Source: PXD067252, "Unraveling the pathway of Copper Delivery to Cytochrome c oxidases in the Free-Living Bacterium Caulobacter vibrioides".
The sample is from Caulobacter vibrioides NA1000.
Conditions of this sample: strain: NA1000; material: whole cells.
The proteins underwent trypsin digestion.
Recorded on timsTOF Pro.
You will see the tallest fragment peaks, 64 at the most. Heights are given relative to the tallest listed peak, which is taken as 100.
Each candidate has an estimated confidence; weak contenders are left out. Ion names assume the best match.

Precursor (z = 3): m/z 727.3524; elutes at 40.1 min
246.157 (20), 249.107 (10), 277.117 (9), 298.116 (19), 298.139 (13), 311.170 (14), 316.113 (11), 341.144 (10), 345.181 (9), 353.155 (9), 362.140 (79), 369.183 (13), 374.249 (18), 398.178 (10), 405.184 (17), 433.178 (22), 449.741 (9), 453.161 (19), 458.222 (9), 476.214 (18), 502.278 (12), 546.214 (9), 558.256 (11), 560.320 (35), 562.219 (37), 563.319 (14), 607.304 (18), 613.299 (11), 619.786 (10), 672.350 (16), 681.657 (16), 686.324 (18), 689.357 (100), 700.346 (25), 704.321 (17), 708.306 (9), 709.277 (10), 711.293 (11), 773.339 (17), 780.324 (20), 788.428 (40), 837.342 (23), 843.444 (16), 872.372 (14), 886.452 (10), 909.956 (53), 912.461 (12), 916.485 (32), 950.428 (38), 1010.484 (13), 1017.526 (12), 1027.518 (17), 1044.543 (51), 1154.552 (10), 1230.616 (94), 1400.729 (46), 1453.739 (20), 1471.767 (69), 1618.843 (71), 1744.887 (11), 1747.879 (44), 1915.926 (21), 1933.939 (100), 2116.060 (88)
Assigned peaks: 246.157 = y2 | 374.249 = y3 | 560.320 = y5 | 689.357 = y6 | 345.181 = y6++ | 788.428 = y7 | 916.485 = y8 | 1044.543 = y9 | 1230.616 = y10 | 672.350 = y11++ | 1400.729 = y12 | 1471.767 = y13 | 1618.843 = y14 | 1747.879 = y15 | 909.956 = y16++ | 1933.939 = y17 | 362.140 = b3 | 433.178 = b4 | 562.219 = b5 | 709.277 = b6 | 780.324 = b7 | 837.342 = b8 | 950.428 = b9 | 449.741 = y8-H2O++ | 1027.518 = y9-NH3 | 607.304 = y10-NH3++ | 1453.739 = y13-H2O | 1915.926 = y17-H2O | 298.139 = b3-CH4SO | 277.117 = int. EF | 316.113 = int. DAE
Shortlist:
1. M(ox)VDAEFAGIWQQVEADKAR [confident]
Formula: C95H146N26O31S | Calculated mass: 2179.0368 Da | Mass error: -0.7 ppm | Protein's organism: Caulobacter vibrioides | Residues the ladder does not order: M1-V2, A15-D16, A18-R19